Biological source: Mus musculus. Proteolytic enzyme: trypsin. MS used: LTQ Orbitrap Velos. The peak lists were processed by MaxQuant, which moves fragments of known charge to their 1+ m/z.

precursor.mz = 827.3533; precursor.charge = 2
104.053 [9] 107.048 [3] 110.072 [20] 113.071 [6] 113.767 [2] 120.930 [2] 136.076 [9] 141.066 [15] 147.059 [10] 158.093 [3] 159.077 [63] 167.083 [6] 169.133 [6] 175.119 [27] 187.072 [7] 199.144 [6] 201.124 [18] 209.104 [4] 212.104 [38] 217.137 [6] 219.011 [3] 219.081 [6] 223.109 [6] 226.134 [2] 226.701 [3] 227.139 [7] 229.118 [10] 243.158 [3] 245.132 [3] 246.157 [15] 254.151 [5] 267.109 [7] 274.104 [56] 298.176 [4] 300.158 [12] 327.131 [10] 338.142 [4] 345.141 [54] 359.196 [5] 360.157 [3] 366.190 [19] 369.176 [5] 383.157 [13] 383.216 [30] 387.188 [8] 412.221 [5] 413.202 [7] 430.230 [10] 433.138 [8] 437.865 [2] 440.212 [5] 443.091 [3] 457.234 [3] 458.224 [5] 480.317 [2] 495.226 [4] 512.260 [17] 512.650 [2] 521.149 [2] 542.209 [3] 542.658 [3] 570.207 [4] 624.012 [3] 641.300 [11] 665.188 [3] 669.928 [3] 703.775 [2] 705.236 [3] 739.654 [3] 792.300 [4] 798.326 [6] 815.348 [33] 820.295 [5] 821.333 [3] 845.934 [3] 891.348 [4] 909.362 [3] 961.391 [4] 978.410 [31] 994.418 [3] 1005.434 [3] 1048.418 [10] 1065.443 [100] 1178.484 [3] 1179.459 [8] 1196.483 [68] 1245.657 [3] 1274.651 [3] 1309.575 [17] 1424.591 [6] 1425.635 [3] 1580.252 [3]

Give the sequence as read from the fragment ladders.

The precursor has m/z 827.3533 and charge 2+, which gives a neutral mass of 1652.692 Da.

y series (read from the C-terminus; start 19.018, water plus a proton):
y1 175.119: +156.101 = R
y2 246.157: +71.038 = A
y3 383.216: +137.059 = H
y4 512.260: +129.044 = E
y5 641.300: +129.040 = E
y6 815.348: +174.048 = C(+71.04)
y7 978.410: +163.062 = Y
y8 1065.443: +87.033 = S
y9 1196.483: +131.040 = M
y10 1309.575: +113.092 = L/I
y11 1424.591: +115.016 = D
The last y ion falls 229.11 short of MH+, which corresponds to possibly Q + T

The b ions, taken from the N-terminus, build up from a proton (1.007):
b2 159.077: +158.070 = possibly A + S, or G + T
b 345.141: +186.064 = possibly W, or A + D, or E + G
b 458.224: +113.083 = L/I

b 159.077 plus y 1424.591 differs from the neutral mass plus two protons by 71.04 = A

What the steps support is <gap 158.070>ADLMSYC[+71.0371]EEHAR; they leave the rest open. Any L could be I.

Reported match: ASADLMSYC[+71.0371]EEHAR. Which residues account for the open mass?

158.070 Da is AS, whose residues add up to 158.069.
Whole peptide: calculated 1652.692 Da, measured 1652.692.

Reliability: 0.99
Ion assignments: y8+ at 1065.443, y9+ at 1196.483, b2+ at 159.077, int(SAD) at 274.104, b4+ at 345.141, b3-H2O+ at 212.104, y6+ at 815.348, y7+ at 978.410, y3+ at 383.216, y1+ at 175.119, H immonium at 110.072, y3-NH3+ at 366.190, int(DL-CO) at 201.124, y10+ at 1309.575, y4+ at 512.260, y2+ at 246.157, b2-H2O+ at 141.066, int(ADL) at 300.158, y5+ at 641.300, y8-NH3+ at 1048.418, int(DL) at 229.118, a5+ at 430.230, b4-H2O+ at 327.131, M immonium at 104.053, Y immonium at 136.076, y9-NH3+ at 1179.459, int(C[+71.0371]EE) at 433.138, int(SADL) at 387.188, int(AD) at 187.072, int(EH) at 267.109, y6-NH3+ at 798.326, y11+ at 1424.591, int(MS) at 219.081, int(LM-CO) at 217.137, b5-H2O+ at 440.212, b5+ at 458.224, y4-NH3+ at 495.226, y7-NH3+ at 961.391, int(HA) at 209.104, int(LM) at 245.132, y9-H2O+ at 1178.484, y1-NH3+ at 158.093, int(DLM) at 360.157